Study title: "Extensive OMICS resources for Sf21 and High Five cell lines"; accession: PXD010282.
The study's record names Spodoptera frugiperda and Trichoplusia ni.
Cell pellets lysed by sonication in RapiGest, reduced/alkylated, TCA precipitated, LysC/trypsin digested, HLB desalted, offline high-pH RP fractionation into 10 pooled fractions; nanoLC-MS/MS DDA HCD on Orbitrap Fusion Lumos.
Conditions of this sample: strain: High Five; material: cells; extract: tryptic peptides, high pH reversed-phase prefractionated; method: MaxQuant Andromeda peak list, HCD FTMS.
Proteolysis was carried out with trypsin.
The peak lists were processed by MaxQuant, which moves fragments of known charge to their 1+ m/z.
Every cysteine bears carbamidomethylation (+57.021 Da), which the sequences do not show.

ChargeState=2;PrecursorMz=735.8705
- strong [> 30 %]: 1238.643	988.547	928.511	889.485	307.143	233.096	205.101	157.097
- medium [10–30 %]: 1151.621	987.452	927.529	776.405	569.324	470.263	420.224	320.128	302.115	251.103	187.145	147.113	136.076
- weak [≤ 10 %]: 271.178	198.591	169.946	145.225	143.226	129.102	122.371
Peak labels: y(1) +K at 147.11; y(2) +C at 307.14; y(3) +I at 420.22; y(6) +QDL at 776.41; y(7) +L at 889.49; y(8) +V at 988.55; y(9) +Y at 1151.62; y(10) +S at 1238.64; b(2) +TM at 233.10; b(3) +S at 320.13; y(1)-H2O at 129.10; b(3)-H2O at 302.12; a(2) at 205.10; internal SY at 251.10; internal LQDL at 470.26; Imm-Y at 136.08
Best hit: TMSYVLQDLICK
Confidence in the match: 99%
Chemical formula: C64H107N15O20S2 | Calculated monoisotopic mass: 1469.7258 Da | Intensity explained: 71% | Bonds covered: 8 of 11 | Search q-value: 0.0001 | Protein: DNA polymerase epsilon catalytic subunit (LOC113505019, A0A7E5WSR5) | Organism: Trichoplusia ni | Residues whose order the peaks leave open: T1-M2, Q7-L9